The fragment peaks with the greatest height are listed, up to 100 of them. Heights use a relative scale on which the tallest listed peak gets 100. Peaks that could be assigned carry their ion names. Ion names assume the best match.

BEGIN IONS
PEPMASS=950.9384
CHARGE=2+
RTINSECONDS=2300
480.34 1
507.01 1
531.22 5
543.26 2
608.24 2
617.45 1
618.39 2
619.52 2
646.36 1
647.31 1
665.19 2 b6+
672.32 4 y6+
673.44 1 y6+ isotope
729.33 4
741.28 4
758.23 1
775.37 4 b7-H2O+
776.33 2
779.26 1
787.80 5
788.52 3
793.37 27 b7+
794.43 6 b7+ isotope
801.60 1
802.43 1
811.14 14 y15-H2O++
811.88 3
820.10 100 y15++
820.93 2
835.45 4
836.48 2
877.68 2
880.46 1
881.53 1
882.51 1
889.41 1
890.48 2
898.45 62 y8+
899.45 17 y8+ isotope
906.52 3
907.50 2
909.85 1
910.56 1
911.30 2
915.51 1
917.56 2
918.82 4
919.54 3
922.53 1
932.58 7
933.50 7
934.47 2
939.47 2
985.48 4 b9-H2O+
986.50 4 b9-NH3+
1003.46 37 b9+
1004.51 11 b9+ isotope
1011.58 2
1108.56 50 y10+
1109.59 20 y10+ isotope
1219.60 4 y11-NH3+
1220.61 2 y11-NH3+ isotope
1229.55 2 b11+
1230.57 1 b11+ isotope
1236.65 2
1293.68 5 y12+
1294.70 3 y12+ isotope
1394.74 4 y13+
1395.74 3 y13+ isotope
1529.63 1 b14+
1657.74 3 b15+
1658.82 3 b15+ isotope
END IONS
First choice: FDPM(+15.99)TGQPIPEGNEQPK
Estimated probability: 0.99
Precursor error: -2.6 ppm
Species: Butyrivibrio fibrisolvens
Order taken from the database: F1-D2, P3-M4, P8-I9, P10-E11, G12-E14, P16-K17

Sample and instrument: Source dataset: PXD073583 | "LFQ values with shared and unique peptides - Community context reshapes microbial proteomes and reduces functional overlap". Conditions of this sample: medium: YCFA medium. Protease used: trypsin. Fragmentation method: CID. Fragment tolerance: 0.5 m/z.